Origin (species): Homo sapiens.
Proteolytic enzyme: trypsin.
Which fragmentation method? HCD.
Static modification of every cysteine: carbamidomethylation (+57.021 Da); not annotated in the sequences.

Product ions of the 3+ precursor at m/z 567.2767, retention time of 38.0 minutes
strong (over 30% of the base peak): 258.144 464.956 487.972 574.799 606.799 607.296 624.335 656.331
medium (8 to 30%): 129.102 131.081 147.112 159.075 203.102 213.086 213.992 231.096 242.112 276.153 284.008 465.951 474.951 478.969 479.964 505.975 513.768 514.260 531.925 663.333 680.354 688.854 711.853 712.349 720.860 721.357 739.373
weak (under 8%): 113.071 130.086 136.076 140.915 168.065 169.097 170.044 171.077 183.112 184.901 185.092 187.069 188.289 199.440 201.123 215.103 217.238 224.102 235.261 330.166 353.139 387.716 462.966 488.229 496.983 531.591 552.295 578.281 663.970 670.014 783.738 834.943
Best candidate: ASTEVGEM[Oxidation]AKQYIEK (confident, 99%)
Modified residues: oxidation on M8; Formula: C72H118N18O27S; Theoretical neutral mass: 1698.8135 Da; Precursor mass error: -3.0 ppm; Protein's organism: Homo sapiens; Observed mass: 1698.808 Da
What each peak is: 656.331 = y11++, 607.296 = y10++ 13C, 606.799 = y10++, 574.799 = y10-CH4SO++, 624.335 = y11-CH4SO++, 258.144 = y2-H2O, 129.102 = y1-H2O, 680.354 = y5, 688.854 = y12-CH4SO++, 712.349 = y12-NH3++, 720.860 = y12++, 242.112 = b3-H2O, 147.112 = y1, 276.153 = y2, 131.081 = a2, 711.853 = y12-H2O++, 513.768 = y8++, 159.075 = b2, 663.333 = y5-NH3, 552.295 = y4, 488.229 = b5, 578.281 = y9++, 130.086 = y1-NH3, 330.166 = internal TEV, 136.076 = Imm-Y